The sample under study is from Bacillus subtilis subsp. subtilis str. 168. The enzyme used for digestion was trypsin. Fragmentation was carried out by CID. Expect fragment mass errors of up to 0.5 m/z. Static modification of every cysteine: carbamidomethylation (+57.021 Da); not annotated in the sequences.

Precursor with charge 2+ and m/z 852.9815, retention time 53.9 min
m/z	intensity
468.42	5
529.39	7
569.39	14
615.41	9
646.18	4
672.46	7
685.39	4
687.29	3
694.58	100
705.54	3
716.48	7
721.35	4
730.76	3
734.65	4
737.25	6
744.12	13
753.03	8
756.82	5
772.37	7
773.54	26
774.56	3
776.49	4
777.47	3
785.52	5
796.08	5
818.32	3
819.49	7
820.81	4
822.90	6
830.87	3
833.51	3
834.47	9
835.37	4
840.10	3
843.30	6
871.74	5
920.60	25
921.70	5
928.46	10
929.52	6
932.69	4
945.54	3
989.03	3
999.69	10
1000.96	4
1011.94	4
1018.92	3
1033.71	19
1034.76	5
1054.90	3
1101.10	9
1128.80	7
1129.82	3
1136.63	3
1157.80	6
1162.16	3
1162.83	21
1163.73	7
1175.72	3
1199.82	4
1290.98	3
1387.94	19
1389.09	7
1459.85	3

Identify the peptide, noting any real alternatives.
SMVPKELFGFPLIAR (secure, 99%)

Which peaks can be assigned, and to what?
569.39 (y5), 716.48 (y6), 773.54 (y7), 920.60 (y8), 1033.71 (y9), 1162.83 (y10), 1290.98 (y11), 1387.94 (y12), 694.58 (y12²⁺), 744.12 (y13²⁺), 672.46 (b6), 785.52 (b7), 932.69 (b8), 1136.63 (b10), 1459.85 (b13), 774.56 (y7 isotope), 921.70 (y8 isotope), 1034.76 (y9 isotope), 1163.73 (y10 isotope), 1389.09 (y12 isotope)